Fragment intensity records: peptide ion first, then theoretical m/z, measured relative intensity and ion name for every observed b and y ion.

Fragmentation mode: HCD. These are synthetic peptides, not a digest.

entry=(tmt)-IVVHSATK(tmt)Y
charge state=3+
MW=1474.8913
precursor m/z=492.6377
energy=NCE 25
# MZ;int;Annotation
798.4559;629;y5
711.4238;390;y4
678.4500;100;b4
640.3867;490;y3
541.3911;769;b3
539.3391;300;y2
469.2870;280;b7 2+
468.2610;200;y6 2+
442.3227;110;b2
418.7632;280;b6 2+
383.2447;779;b5 2+
339.7286;999;b4 2+
END

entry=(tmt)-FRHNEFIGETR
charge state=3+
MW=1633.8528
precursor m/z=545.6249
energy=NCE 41
# MZ;int;Annotation
1230.6581;10;b8
1102.5276;110;y9
1060.5526;40;b6
965.4687;170;y8
913.4842;50;b5
851.4258;130;y7
784.4416;20;b4
730.8778;60;b10 2+
722.3832;300;y6
680.3540;150;b9 2+
670.3986;20;b3
629.8180;20;y10 2+
615.8327;200;b8 2+
587.3220;90;b7 2+
575.3148;280;y5
551.7675;30;y9 2+
533.3397;80;b2
530.7799;400;b6 2+
462.2307;380;y4
457.2457;509;b5 2+
426.2165;50;y7 2+
405.2092;30;y3
392.7244;80;b4 2+
377.2386;70;b1
361.6952;40;y6 2+
335.7030;50;b3 2+
276.1666;999;y2
267.1735;60;b2 2+
175.1190;490;y1
END

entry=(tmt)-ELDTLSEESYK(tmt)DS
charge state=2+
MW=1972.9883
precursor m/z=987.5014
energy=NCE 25
# MZ;int;Annotation
1615.7900;20;y12
1502.7059;30;y11
1387.6791;200;y10
1286.6313;50;y9
1233.6047;30;b9
1173.5472;160;y8
1146.5728;90;b8
1086.5153;40;y7
1017.5302;110;b7
957.4727;140;y6
934.9801;999;b12 2+
888.4876;80;b6
877.4667;260;b11 2+
828.4301;210;y5
801.4556;230;b5
741.3980;100;y4
688.3715;140;b4
587.3238;999;b3
578.3347;130;y3
472.2969;190;b2
359.2128;320;b1
END

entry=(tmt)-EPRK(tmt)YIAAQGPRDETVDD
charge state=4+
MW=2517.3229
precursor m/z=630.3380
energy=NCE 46
# MZ;int;Annotation
786.9667;130;b10 2+
758.4560;130;b9 2+
724.4039;50;b15 3+
694.4268;110;b8 2+
690.7214;240;b14 3+
658.9082;100;b7 2+
647.7072;420;b13 3+
623.3896;130;b6 2+
612.3667;60;b3
609.3649;160;b12 3+
566.8476;70;b5 2+
557.3312;50;b11 3+
524.9803;120;b10 3+
505.9731;100;b9 3+
463.2869;70;b8 3+
439.6079;40;b7 3+
359.2128;999;b1
306.6870;60;b3 2+
249.0717;509;y2
134.0448;639;y1
END